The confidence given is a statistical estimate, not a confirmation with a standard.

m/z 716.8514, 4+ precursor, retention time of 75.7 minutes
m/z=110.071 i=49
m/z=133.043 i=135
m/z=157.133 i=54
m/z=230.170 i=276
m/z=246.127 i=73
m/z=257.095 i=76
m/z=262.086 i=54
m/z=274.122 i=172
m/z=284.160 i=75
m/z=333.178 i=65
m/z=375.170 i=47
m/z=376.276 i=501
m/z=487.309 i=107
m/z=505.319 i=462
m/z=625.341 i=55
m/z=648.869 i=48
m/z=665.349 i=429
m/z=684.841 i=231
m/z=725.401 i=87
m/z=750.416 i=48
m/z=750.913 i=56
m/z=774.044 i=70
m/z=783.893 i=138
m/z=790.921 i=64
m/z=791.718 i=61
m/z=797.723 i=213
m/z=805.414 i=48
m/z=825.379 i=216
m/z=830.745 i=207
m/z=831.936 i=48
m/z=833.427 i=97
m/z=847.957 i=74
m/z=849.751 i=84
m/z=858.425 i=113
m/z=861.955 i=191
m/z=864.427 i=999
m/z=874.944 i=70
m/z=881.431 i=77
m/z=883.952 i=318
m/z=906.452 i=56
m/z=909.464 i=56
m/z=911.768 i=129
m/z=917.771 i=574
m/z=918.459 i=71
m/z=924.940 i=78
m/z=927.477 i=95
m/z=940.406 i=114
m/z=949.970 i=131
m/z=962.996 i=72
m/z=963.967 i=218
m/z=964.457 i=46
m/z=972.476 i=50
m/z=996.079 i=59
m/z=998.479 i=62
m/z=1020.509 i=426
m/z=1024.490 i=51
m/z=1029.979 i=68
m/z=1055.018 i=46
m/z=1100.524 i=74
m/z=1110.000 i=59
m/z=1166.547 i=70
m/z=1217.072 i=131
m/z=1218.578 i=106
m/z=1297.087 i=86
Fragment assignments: 376.276 is y1; 505.319 is y2; 665.349 is y3; 333.178 is y3^2; 825.379 is y4; 940.406 is y5; 924.940 is y11^2; 774.044 is y15^3; 797.723 is y16^3; 830.745 is y17^3; 864.427 is y18^3; 917.771 is y19^3; 274.122 is b2; 375.170 is b3; 861.955 is b13^2; 927.477 is b14^2; 962.996 is b15^2; 1020.509 is b16^2; 1100.524 is b17^2; 487.309 is y2-H2O; 246.127 is a2; 262.086 is int(C[Carbamidomethyl]T); 133.043 is immonium C(cam); 230.170 is cleaved tag
Best match: LC[Carbamidomethyl]TVASLRDK[TMT6plex]YGEMADC[Carbamidomethyl]C[Carbamidomethyl]EK[TMT6plex] (confident)
Calculated monoisotopic mass: 2863.3742 Da | Backbone bonds with an ion: 13 of 19 | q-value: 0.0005 | From protein: Albumin (ALB, P49064) | Organism: Felis catus | Observed mass: 2863.376 Da | Order not fixed by the main ion series: S6-D9, K10-E13

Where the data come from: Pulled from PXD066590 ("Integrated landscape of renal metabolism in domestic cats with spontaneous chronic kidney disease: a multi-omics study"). Sample species: Felis catus. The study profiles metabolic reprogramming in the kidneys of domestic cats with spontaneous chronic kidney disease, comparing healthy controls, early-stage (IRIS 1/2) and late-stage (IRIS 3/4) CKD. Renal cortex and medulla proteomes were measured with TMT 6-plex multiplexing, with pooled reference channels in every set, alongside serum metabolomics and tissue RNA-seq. Sample details: material: kidney medulla. Proteins were subjected to digestion with trypsin. MS/MS acquired on Orbitrap Fusion Lumos.